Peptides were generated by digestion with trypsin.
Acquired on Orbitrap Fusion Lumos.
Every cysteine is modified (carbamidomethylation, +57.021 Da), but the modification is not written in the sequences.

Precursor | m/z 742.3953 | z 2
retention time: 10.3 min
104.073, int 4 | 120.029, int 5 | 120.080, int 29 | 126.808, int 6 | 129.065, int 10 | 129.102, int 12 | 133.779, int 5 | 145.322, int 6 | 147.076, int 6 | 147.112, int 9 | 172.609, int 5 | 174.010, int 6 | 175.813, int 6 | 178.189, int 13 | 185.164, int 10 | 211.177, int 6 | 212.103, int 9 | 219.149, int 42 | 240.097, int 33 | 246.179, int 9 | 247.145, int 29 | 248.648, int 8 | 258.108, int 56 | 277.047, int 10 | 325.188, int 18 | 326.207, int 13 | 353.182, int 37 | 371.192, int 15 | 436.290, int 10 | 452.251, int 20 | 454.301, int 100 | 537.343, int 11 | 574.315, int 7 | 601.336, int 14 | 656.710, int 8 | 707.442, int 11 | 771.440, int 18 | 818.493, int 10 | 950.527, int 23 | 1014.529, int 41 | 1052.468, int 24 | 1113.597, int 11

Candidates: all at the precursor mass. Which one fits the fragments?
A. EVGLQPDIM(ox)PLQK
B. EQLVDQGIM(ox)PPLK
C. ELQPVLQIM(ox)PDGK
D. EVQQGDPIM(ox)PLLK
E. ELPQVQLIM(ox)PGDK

Best fit: B
Match counts for b and y ions: 1 for A, 8 for B, 3 for C, 1 for D and 1 for E.

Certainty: almost certain, 99%
Annotation:
m/z 147.11: y1 +K
m/z 454.30: y4 +PPL
m/z 601.34: y5 +M(ox)
m/z 771.44: y7 +GI
m/z 1014.53: y9 +DQ
m/z 1113.60: y10 +V
m/z 258.11: b2 +EQ
m/z 371.19: b3 +L
m/z 129.10: y1-H2O
m/z 436.29: y4-H2O
m/z 707.44: y7-CH4SO
m/z 950.53: y9-CH4SO
m/z 240.10: b2-H2O
m/z 353.18: b3-H2O
m/z 452.25: b4-H2O